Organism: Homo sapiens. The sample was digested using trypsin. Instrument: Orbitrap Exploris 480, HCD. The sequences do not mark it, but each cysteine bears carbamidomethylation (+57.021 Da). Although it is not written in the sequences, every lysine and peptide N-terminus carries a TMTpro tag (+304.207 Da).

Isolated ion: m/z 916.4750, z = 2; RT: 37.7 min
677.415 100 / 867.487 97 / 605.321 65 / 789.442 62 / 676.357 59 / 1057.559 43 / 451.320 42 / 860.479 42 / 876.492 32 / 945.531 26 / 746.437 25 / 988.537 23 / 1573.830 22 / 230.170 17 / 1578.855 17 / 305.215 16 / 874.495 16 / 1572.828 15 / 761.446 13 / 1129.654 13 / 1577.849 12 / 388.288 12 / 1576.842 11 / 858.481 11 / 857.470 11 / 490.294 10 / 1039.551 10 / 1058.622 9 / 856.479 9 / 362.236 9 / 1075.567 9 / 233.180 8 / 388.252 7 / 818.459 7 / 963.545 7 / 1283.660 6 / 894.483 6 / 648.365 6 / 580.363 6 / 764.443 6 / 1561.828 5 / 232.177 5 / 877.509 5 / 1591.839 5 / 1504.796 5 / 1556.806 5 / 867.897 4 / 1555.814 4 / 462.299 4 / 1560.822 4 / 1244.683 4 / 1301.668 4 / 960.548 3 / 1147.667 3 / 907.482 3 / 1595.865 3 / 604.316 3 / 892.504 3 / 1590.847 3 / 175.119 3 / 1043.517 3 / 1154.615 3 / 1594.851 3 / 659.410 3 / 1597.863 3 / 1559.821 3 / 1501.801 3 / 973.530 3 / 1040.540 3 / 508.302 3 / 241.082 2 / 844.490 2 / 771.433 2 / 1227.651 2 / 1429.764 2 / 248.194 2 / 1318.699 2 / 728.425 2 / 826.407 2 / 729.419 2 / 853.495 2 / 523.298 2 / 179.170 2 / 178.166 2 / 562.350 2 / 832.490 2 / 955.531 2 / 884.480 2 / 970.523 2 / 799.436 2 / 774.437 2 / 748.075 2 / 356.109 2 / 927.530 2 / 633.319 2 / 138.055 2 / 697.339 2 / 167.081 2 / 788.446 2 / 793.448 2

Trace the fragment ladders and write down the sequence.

The precursor at m/z 916.4750 with charge 2+ has a neutral mass of 1830.935 Da.

y ladder from the C-terminus, baseline water + proton = 19.018:
y1 451.320: +432.302 = K(+304.21)
y2 580.363: +129.043 = E
y3 677.415: +97.052 = P
y? 1043.517: +366.102 = a stretch of undetermined residues
Intact peptide (MH+) less the final y ion: 788.43 = a stretch of undetermined residues

The b series is read from the N-terminus and starts from a proton (1.007):
b1 362.236: +361.229 = G with the terminal +304.21
b2 490.294: +128.058 = Q
b3 605.321: +115.027 = D
b4 676.357: +71.036 = A
b5 789.442: +113.085 = L/I
b6 860.479: +71.037 = A
b7 988.537: +128.058 = Q

Across the two ladders, b 988.537 to the complement of y 677.415: 167.00 = S(+79.97)

Matched peptide: GQDAIAQS[Phospho]PEK. Calculated mass: 1830.937 Da. The steps do not tell L from I, so the letters chosen there are not shown by the ladders.

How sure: near certain, 99%
Ions assigned: 451.32 = y1; 580.36 = y2; 677.42 = y3; 1043.52 = y6; 362.24 = b1; 490.29 = b2; 605.32 = b3; 676.36 = b4; 789.44 = b5; 860.48 = b6; 988.54 = b7; 562.35 = y2-H2O; 659.41 = y3-H2O; 746.44 = y4-H3PO4; 826.41 = y4-H2O; 874.50 = y5-H3PO4; 945.53 = y6-H3PO4; 1058.62 = y7-H3PO4; 1129.65 = y8-H3PO4; 1244.68 = y9-H3PO4; 771.43 = b5-H2O; 970.52 = b7-H2O; 1057.56 = b8-H3PO4; 1154.62 = b9-H3PO4; 1283.66 = b10-H3PO4; 462.30 = a2; 648.37 = a4; 761.45 = a5; 832.49 = a6; 960.55 = a7; 867.49 = parent-H3PO4²⁺; 305.22 = tag ion